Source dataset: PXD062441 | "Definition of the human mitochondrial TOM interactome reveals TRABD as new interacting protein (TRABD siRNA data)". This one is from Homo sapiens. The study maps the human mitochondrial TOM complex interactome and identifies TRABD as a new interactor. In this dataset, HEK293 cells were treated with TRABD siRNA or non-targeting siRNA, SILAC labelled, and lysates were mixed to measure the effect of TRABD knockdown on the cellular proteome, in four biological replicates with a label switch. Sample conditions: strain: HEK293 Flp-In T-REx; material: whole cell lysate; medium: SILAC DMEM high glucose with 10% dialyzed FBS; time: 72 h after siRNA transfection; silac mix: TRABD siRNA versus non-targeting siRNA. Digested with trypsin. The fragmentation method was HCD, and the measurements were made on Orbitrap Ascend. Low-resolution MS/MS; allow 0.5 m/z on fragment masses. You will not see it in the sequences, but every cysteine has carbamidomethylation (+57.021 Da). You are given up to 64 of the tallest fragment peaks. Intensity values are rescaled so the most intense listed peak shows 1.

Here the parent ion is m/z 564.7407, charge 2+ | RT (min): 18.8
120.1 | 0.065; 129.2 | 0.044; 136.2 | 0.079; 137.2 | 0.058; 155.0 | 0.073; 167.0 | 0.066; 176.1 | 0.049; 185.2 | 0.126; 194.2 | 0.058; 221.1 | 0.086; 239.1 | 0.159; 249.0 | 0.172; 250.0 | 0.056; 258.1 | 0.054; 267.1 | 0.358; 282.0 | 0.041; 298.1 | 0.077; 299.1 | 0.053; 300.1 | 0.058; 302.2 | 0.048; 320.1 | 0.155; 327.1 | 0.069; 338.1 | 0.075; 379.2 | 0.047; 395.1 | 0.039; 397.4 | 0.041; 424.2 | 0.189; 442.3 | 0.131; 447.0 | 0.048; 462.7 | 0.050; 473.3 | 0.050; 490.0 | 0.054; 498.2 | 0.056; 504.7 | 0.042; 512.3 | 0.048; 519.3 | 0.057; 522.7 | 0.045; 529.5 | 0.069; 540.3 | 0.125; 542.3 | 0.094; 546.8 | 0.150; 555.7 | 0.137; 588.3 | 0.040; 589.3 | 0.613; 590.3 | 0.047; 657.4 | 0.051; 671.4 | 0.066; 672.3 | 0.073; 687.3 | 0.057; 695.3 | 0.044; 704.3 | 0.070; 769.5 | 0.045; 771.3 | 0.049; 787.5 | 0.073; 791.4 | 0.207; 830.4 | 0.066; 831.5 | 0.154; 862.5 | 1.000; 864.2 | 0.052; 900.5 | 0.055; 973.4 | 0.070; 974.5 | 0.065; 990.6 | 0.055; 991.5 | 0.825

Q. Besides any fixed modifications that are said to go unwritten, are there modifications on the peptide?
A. Yes, specifically a heavy SILAC label on R9.

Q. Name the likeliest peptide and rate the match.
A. HEASDFPCR[Label:13C(6)15N(4)], probability 99%

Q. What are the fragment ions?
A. 120.1 immonium F; 185.2 y1; 239.1 a2; 267.1 b2; 320.1 b3-H2O; 338.1 b3; 424.2 y3-H2O; 442.3 y3; 512.3 a5; 540.3 b5; 555.7 precursor-H2O^2; 589.3 y4; 590.3 y4 13C; 704.3 y5; 791.4 y6; 862.5 y7; 973.4 y8-H2O; 991.5 y8

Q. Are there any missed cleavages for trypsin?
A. No missed sites.